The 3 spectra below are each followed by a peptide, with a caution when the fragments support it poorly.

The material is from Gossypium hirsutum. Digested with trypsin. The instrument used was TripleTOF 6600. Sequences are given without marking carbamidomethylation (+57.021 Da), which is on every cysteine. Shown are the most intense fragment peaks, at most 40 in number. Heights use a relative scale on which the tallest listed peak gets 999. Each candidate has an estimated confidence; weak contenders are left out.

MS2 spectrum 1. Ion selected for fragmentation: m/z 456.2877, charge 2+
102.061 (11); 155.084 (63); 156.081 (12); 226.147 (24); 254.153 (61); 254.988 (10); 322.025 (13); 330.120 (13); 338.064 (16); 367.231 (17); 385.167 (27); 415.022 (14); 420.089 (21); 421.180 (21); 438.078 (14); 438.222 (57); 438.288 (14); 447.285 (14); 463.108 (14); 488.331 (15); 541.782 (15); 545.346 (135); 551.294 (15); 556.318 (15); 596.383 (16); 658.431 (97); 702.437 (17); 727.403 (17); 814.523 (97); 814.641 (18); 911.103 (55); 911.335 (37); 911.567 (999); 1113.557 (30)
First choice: PGVIGTVLR (50%); or PGVLVGKNK (45%)
Peak labels (best match): {"155.084": "b2", "254.153": "b3", "447.285": "prec-H2O++", "545.346": "y5", "658.431": "y6", "814.523": "y8"}

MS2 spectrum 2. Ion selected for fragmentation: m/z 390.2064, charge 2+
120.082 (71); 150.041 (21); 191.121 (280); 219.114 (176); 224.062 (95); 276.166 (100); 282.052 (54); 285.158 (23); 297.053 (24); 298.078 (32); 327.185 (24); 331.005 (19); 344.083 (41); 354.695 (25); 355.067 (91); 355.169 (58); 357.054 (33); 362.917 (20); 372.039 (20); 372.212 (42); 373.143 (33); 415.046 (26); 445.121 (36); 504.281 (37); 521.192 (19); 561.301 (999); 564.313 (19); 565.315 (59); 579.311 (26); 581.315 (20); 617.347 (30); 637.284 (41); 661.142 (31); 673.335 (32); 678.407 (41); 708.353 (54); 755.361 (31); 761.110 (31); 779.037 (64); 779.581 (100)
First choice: AFGIDTR (65%); or none of these (35%)
Peak labels: {"120.082": "immonium F", "191.121": "a2", "219.114": "b2", "276.166": "y2", "504.281": "y4", "561.301": "y5"}

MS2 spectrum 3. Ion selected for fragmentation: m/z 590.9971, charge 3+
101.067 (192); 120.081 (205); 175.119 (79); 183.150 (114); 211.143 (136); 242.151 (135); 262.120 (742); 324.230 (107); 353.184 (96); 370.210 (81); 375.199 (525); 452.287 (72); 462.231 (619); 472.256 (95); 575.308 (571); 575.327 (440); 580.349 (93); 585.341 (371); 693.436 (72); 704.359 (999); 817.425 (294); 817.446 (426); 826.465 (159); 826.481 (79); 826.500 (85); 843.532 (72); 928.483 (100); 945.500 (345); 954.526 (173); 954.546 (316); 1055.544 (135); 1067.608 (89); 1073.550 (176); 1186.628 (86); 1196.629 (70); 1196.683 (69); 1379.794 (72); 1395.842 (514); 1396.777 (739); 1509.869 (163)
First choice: FNLPILQQLELSAER (75%); or none of these (25%)
Peak labels: {"120.081": "immonium F", "175.119": "y1", "183.150": "int(LP-CO)", "211.143": "int(LP)", "242.151": "int(LQ)", "262.120": "b2", "324.230": "int(LPI)", "370.210": "int(LQQ)", "375.199": "b3", "452.287": "int(PILQ)", "462.231": "y4", "472.256": "b4", "575.308": "y5", "580.349": "int(PILQQ)", "585.341": "b5", "704.359": "y6", "817.446": "y7", "826.481": "b7", "928.483": "y8-NH3", "945.500": "y8", "954.546": "b8", "1055.544": "y9-H2O", "1067.608": "b9", "1073.550": "y9", "1186.628": "y10", "1196.683": "b10", "1396.777": "b12", "1509.869": "y13"}